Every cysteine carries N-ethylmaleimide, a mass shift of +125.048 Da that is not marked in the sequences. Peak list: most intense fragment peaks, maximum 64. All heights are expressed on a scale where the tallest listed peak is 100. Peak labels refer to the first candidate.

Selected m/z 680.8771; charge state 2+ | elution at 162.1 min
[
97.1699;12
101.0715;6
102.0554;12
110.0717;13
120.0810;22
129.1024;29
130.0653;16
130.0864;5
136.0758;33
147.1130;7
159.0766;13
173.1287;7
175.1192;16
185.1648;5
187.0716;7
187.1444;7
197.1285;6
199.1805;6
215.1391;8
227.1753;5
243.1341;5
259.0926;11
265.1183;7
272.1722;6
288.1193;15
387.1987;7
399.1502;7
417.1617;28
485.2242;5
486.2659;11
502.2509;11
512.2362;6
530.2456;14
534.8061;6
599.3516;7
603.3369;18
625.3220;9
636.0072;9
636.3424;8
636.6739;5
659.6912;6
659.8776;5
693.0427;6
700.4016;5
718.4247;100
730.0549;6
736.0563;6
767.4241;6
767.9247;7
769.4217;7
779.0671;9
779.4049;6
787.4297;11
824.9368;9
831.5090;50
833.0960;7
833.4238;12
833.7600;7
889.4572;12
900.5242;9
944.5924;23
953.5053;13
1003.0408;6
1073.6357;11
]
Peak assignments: y1 +R = 175.12, y6 = 718.42, y7 +L = 831.51, y8 +I = 944.59, y9 +E = 1073.64, b2 +TG = 159.08, b3 +E = 288.12, b4 +E = 417.16, b5 +I = 530.25, b4-H2O = 399.15, b5-H2O = 512.24, b6-H2O = 625.32, a5 = 502.25, int(GE) = 187.07, int(PV) = 197.13, int(IL-CO) = 199.18, int(EI-CO) = 215.14, int(IL) = 227.18, int(EI) = 243.13, int(EE) = 259.09, imm(E) = 102.06, imm(Y) = 136.08
Rank 1: TGEEILPVYLAR
Conf.: very high, 99%
Calculated monoisotopic mass: 1359.7398 Da; Share of listed intensity explained: 52%; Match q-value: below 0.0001; Neutral mass: 1359.740 Da
Likely also present: RTEVLTSLYEEAVKEDNTIHWTRPQKPR, 5+, precursor 680.16. Ions: y2 = 272.17, b3 = 387.20, b4 = 486.27, b5 = 599.35, b6 = 700.40, b7 = 787.43

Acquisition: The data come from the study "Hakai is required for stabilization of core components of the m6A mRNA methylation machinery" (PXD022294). The analysed material came from Drosophila melanogaster. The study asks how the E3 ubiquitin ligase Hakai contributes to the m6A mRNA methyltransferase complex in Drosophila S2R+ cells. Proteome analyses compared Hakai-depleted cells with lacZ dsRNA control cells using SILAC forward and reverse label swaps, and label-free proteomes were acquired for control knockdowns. Conditions of this sample: strain: S2R+; material: cells; genotype: control knockdown (lacZ dsRNA). The peptides result from digestion with trypsin. Measured on Q Exactive Plus (HCD).